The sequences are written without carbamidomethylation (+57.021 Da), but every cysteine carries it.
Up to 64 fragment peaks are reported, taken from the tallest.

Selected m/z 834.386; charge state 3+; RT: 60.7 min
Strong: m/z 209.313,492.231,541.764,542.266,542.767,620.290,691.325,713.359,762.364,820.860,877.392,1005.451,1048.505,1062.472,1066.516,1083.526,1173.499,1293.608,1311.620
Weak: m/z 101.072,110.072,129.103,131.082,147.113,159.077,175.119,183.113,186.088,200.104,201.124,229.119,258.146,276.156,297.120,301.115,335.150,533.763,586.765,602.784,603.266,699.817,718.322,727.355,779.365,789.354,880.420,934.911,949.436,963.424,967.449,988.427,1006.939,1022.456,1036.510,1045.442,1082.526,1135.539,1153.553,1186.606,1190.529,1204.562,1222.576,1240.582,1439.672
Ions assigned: 101.072 = imm(Q) | 110.072 = imm(H) | 129.103 = y1-18 | 131.082 = int SA-28 | 147.113 = y1 | 159.077 = int SA | 186.088 = int QG | 200.104 = int AQ | 201.124 = a2 | 229.119 = b2 | 258.146 = y2-18 | 276.156 = y2 | 301.115 = int DQG | 492.231 = y4 | 533.763 = b10^2 | 586.765 = y11-18^2 | 603.266 = y5-17 | 620.290 = y5 | 691.325 = y6 | 718.322 = y14^2 | 762.364 = y7 | 779.365 = b7 | 877.392 = y8 | 880.420 = b8 | 949.436 = b9-18 | 967.449 = b9 | 988.427 = y9-17 | 1005.451 = y9 | 1045.442 = y10-17 | 1048.505 = b10-18 | 1062.472 = y10 | 1066.516 = b10 | 1135.539 = b11-18 | 1153.553 = b11 | 1173.499 = y11-17 | 1190.529 = y11 | 1222.576 = b12-18 | 1240.582 = b12 | 1293.608 = b13-18 | 1311.620 = b13 | 1439.672 = b14
Potential peptides:
* LDQGN(deam)LHTSVSSAQGQDAAQSEEK - 0.65
* LDQ(deam)GNLHTSVSSAQGQDAAQSEEK - 0.35
Protein match: Cornulin (CRNN, Q9UBG3) | Organism: Homo sapiens

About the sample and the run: The origin of the sample is Homo sapiens. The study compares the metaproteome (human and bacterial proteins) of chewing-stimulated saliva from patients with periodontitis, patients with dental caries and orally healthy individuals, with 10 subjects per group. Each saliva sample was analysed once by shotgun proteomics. Experimental condition: material: stimulated saliva; extract: LysC and trypsin digest; method: nano-LC C18 reversed phase, Q Exactive HF, top12 DDA HCD. Proteolytic enzyme: trypsin. For these spectra the fragmentation method was HCD.